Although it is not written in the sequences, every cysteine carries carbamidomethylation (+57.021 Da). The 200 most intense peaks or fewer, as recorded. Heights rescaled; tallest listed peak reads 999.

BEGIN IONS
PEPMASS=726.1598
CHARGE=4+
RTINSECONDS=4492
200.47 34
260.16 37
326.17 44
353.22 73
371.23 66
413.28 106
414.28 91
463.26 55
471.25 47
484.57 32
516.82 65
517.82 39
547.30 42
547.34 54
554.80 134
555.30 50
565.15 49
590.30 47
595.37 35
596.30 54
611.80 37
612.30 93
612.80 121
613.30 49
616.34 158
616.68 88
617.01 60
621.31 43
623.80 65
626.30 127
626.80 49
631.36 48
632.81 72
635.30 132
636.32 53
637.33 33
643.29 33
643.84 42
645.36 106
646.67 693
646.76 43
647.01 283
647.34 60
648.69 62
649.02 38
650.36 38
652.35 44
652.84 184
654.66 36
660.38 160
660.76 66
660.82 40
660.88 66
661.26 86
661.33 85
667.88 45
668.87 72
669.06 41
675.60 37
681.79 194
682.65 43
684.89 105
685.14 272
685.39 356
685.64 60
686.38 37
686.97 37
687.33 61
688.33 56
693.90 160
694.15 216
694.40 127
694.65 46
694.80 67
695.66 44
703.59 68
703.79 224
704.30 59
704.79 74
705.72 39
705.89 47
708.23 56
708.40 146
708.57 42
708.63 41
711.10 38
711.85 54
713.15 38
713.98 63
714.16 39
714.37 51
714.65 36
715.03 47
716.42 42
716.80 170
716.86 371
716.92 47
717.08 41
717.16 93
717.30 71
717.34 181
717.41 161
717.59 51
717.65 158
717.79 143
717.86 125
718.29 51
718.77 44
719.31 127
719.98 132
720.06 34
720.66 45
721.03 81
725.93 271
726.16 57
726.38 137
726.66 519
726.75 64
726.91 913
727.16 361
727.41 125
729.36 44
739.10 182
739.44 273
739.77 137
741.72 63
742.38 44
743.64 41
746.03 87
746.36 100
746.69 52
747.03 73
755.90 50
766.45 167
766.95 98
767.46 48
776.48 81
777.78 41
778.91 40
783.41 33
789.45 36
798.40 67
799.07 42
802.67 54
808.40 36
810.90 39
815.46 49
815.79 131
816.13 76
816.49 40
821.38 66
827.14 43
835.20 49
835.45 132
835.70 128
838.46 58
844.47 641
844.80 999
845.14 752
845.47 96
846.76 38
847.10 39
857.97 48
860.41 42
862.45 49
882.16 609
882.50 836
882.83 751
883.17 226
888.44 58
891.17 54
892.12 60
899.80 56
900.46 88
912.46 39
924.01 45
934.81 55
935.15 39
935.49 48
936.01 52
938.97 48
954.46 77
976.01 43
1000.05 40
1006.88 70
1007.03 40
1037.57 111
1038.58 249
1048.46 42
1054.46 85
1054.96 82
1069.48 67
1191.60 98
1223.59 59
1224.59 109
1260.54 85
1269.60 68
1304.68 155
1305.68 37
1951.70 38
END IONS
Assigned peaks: 353.22 b_3-H2O, 371.23 b_3, 516.82 y_9^2+, 547.34 y_4, 616.34 y_17^3+, 616.68 y_17^3+ M+1, 617.01 y_17^3+ M+2, 687.33 b_6, 693.90 y_25^4+, 694.15 y_25^4+ M+1, 694.40 y_25^4+ M+2, 694.65 y_25^4+ M+3, 726.16 parent^4+, 739.10 y_20^3+, 739.44 y_20^3+ M+1, 739.77 y_20^3+ M+2, 755.90 b_14-H2O^2+, 766.45 y_14^2+, 766.95 y_14^2+ M+1, 767.46 y_14^2+ M+2, 776.48 y_6, 815.46 y_22^3+, 815.79 y_22^3+ M+1, 816.13 y_22^3+ M+2, 844.47 y_23^3+, 844.80 y_23^3+ M+1, 845.14 y_23^3+ M+2, 845.47 y_23^3+ M+3, 882.16 y_24^3+, 882.50 y_24^3+ M+1, 882.83 y_24^3+ M+2, 883.17 y_24^3+ M+3, 924.01 y_17^2+, 1037.57 b_9-H2O
Proposed sequence: (+42.01)-SKISNDVLRESVSALVEGAKTKPRKF
Estimated probability: 85%
Molecular formula: C127H217N37O40; Calculated monoisotopic mass: 2900.6084 Da; Matched intensity: 34%; Order not fixed by the main ion series: N5-D6, V7-R9, E10-V12, S13-E17, G18-K20, T21-K22, P23-F26

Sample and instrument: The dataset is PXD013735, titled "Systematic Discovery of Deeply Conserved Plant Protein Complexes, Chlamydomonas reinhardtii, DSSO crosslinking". Species: Chlamydomonas reinhardtii. For digestion, chymotrypsin was used. Data were collected with CID fragmentation on Orbitrap Fusion Lumos.